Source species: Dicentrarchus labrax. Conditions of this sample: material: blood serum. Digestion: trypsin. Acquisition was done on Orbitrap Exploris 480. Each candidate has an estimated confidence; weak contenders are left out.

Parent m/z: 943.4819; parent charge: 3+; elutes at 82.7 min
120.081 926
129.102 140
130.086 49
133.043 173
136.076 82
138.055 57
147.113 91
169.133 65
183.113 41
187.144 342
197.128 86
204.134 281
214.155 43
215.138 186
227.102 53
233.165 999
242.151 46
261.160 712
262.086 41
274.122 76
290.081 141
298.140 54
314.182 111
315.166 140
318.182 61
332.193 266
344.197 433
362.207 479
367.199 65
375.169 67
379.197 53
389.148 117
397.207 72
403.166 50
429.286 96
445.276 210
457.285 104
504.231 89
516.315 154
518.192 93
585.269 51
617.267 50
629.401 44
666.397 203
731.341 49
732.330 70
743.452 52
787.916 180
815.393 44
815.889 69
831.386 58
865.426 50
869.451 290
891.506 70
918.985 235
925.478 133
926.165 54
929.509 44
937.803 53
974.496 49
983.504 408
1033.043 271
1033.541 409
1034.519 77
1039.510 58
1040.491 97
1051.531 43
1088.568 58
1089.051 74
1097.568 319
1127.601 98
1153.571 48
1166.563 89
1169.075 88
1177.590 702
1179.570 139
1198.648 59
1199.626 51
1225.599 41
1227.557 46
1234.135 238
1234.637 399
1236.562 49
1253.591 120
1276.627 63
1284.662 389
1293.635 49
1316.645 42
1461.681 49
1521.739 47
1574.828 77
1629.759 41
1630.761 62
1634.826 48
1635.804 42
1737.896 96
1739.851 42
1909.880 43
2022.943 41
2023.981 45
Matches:
  FLTLC[Carbamidomethyl]EVEVYGYRAPTGENLALQGK 0.99
Modifications: carbamidomethylation on C5
Precursor mass error: +0.8 ppm
Intensity explained: 80%
Labelled peaks: 147.11 -> y1, 204.13 -> y2, 332.19 -> y3, 445.28 -> y4, 516.32 -> y5, 629.40 -> y6, 743.45 -> y7, 929.51 -> y9, 1127.60 -> y11, 1198.65 -> y12, 1574.83 -> y15, 787.92 -> y15++, 1737.90 -> y16, 869.45 -> y16++, 918.99 -> y17++, 983.50 -> y18++, 1033.04 -> y19++, 1097.57 -> y20++, 1177.59 -> y21++, 1234.14 -> y22++, 1284.66 -> y23++, 261.16 -> b2, 362.21 -> b3, 815.89 -> b13++, 129.10 -> y1-H2O, 130.09 -> y1-NH3, 314.18 -> y3-H2O, 315.17 -> y3-NH3, 974.50 -> y18-H2O++, 1088.57 -> y20-H2O++, 1089.05 -> y20-NH3++, 1169.08 -> y21-NH3++, 1225.60 -> y22-NH3++, 344.20 -> b3-H2O, 457.29 -> b4-H2O, 1293.64 -> b11-H2O, 233.17 -> a2, 937.80 -> p-NH3+++, 187.14 -> internal LT-CO, 197.13 -> internal LT-H2O, 214.16 -> internal LQ-CO, 215.14 -> internal LT, 242.15 -> internal LQ, 262.09 -> internal C[Carbamidomethyl]E-CO, 274.12 -> internal LC[Carbamidomethyl], 290.08 -> internal C[Carbamidomethyl]E, 375.17 -> internal TLC[Carbamidomethyl], 389.15 -> internal C[Carbamidomethyl]EV, 403.17 -> internal LC[Carbamidomethyl]E, 518.19 -> internal C[Carbamidomethyl]EVE, 120.08 -> Imm-F, 133.04 -> Imm-C(cam), 136.08 -> Imm-Y, 1033.54 -> y19++ 13C, 1234.64 -> y22++ 13C